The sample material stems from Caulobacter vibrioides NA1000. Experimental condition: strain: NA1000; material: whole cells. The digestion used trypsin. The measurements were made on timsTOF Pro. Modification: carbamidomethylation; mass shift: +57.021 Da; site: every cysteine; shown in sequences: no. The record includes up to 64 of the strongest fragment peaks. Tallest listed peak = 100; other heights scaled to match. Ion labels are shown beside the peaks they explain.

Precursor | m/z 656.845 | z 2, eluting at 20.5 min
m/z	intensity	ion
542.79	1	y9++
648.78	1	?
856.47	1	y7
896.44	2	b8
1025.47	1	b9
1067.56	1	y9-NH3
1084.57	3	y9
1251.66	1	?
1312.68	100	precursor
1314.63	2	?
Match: VEVERGPEEIR 0.90
Monoisotopic mass: 1311.6783 Da
Matched intensity: 96%
Cleavages seen: 4 of 10
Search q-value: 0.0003
Protein match: histidine kinase (ntrY, A0A0H3C8W0)
Neutral mass: 1311.675 Da
Order not shown by the fragments: V1-E2, V3-E4, R5-E8, I10-R11